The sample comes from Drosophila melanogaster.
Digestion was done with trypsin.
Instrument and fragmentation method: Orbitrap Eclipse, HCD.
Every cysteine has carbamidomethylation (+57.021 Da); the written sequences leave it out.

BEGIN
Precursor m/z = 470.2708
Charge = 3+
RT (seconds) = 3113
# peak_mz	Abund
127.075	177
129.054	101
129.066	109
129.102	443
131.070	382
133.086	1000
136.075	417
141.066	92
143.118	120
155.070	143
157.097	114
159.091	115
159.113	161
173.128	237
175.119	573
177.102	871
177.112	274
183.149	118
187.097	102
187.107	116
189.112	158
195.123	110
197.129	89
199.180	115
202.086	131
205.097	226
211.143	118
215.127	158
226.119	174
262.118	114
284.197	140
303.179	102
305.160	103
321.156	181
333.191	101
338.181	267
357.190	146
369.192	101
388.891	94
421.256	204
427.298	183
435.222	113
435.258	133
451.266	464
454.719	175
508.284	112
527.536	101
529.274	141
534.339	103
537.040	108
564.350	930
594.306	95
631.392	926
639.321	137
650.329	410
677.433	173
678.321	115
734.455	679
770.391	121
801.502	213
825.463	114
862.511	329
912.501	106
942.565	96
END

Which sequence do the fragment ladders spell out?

Since the precursor at m/z 470.2708 has charge 3+, its neutral mass is 1407.791 Da.

For the y series, read from the C-terminus and start from water plus a proton (19.018):
y1 175.119: +156.101 = R
y2 338.181: +163.062 = Y
y3 451.266: +113.085 = L/I
y4 564.350: +113.084 = L/I
y5 677.433: +113.083 = L/I
y6 734.455: +57.022 = G
y7 862.511: +128.056 = Q
Going from the last y ion to the whole peptide (MH+): 546.29 = residues not identified by this step

b series, reading in from the N-terminus, initial value a proton (1.007):
b2 205.097: +204.090 = maybe F + G; order not shown
b3 262.118: +57.021 = G

The complement of y 862.511 lies 285.18 from b 262.118: residues not identified by this step

Sequence with mass gaps: [204.090 Da]G[285.18 Da]QGLLLYR. Leu and Ile weigh the same, so both are written L.

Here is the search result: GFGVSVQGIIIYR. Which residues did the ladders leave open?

GF accounts for the 204.090 gap (calc. 204.090).
VSV accounts for the 285.18 gap (calc. 285.169).
Its calculated mass is 1407.787 Da, and the precursor gives 1407.791.

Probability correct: 0.99
Peak labels: 175.119 [y1]; 338.181 [y2]; 451.266 [y3]; 564.350 [y4]; 677.433 [y5]; 734.455 [y6]; 862.511 [y7]; 205.097 [b2]; 262.118 [b3]; 321.156 [y2-NH3]; 529.274 [b6-H2O]; 177.102 [a2]; 284.197 [int. GII]; 136.075 [Y immonium]